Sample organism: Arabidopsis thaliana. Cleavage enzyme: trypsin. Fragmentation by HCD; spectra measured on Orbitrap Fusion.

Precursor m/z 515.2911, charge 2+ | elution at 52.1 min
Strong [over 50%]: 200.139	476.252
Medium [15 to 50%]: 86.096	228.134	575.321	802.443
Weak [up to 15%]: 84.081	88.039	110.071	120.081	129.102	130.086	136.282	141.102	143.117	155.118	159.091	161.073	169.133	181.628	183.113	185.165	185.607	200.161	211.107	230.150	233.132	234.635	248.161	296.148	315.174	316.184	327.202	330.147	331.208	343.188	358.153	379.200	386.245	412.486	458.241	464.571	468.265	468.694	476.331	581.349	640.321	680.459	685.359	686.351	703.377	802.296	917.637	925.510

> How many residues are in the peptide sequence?
9 amino acid residues.

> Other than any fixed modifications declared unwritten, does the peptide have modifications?
No, nothing to report.

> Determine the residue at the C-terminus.
K (lysine).

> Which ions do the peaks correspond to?
84.081  imm. K-NH3
86.096  imm. L/I
129.102  y1-H2O
130.086  y1-NH3
200.139  a2
211.107  b2-NH3
228.134  b2
230.150  y2-H2O
248.161  y2
327.202  b3
330.147  internal PMT
343.188  y6-H2O^2
379.200  y3
458.241  y4-H2O
476.252  y4
575.321  y5
686.351  y6-NH3
703.377  y6
802.443  y7

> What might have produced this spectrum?
NIVQVPMTK
Assignment confidence: 99%

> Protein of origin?
Small ribosomal subunit protein uS5c (rps5, P93014), residues 206 to 214 (not unique: other genes encoding it, 2).

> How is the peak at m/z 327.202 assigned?
For m/z 327.202, the assignment is b3: the first 3 residues (NIV), charge 1+.

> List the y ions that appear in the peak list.
y2, y3, y4, y5, y6 and y7.